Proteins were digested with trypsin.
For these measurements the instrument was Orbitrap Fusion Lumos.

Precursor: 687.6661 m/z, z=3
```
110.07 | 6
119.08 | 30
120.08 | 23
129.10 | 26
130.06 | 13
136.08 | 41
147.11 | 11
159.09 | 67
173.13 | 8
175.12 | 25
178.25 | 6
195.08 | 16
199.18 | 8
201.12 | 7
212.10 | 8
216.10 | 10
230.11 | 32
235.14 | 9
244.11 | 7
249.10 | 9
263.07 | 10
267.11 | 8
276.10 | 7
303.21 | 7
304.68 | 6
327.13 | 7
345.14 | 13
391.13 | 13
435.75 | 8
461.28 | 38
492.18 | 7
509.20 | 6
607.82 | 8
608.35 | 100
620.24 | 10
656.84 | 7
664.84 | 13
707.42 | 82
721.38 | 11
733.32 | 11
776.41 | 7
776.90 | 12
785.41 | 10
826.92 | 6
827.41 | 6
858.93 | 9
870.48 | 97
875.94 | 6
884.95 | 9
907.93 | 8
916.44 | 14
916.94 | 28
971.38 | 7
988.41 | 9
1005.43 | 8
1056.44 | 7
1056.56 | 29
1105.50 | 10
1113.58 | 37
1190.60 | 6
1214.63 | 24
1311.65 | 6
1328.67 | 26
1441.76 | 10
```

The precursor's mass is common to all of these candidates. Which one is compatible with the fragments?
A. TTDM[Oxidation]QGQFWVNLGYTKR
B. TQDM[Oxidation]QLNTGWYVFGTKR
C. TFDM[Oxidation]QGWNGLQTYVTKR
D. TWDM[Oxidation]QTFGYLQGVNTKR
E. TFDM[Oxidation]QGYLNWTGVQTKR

Candidate B: TQDM[Oxidation]QLNTGWYVFGTKR.

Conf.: near certain
Marked peaks: immonium F at 120.08 | immonium Y at 136.08 | immonium W at 159.09 | y1 at 175.12 | b2-H2O at 212.10 | internal-NT at 216.10 | b2 at 230.11 | internal-GW at 244.11 | internal-DM[Oxidation] at 263.07 | internal-M[Oxidation]Q at 276.10 | y2 at 303.21 | y5²⁺ at 304.68 | b3-H2O at 327.13 | b3 at 345.14 | internal-QDM[Oxidation] at 391.13 | y7²⁺ at 435.75 | y4 at 461.28 | b4 at 492.18 | y10²⁺ at 607.82 | y5 at 608.35 | b5 at 620.24 | y11²⁺ at 664.84 | y6 at 707.42 | y12²⁺ at 721.38 | b6 at 733.32 | y13-H2O²⁺ at 776.41 | y13-NH3²⁺ at 776.90 | y13²⁺ at 785.41 | y14²⁺ at 858.93 | y7 at 870.48 | y15-NH3²⁺ at 907.93 | y15²⁺ at 916.44 | y15²⁺+i at 916.94 | b9-NH3 at 988.41 | b9 at 1005.43 | y8 at 1056.56 | y9 at 1113.58 | y10 at 1214.63 | y11-NH3 at 1311.65 | y11 at 1328.67 | y12 at 1441.76